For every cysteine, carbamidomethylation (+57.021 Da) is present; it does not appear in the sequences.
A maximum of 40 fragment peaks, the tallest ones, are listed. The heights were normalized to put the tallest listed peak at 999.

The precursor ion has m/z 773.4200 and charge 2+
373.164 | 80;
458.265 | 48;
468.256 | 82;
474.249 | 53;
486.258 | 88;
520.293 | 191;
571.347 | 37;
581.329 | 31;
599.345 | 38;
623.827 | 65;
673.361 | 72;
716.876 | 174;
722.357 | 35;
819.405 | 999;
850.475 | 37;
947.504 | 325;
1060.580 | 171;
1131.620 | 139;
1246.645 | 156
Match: ISVDALKPSDTFPR - 99%
PTMs: none; Calculated mass: 1544.8199 Da; Matched intensity: 93%; Cleavages seen: 9 of 13; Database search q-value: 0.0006; Stretches of unproven order: S9-D10, T11-R14
Explained peaks: 458.265 a5+; 474.249 y8++; 486.258 b5+; 520.293 y4+; 571.347 a6+; 581.329 b6-H2O+; 599.345 b6+; 623.827 y11++; 673.361 y12++; 716.876 y13++; 722.357 y6+; 819.405 y7+; 947.504 y8+; 1060.580 y9+; 1131.620 y10+; 1246.645 y11+

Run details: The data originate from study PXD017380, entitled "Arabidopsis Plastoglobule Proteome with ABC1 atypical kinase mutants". Taxonomy: Arabidopsis thaliana. Sample details: strain: Col-0; time: 2.5 weeks growth; medium: soil, 16 hour photoperiod. Digestion: trypsin. Acquisition was done on Q Exactive.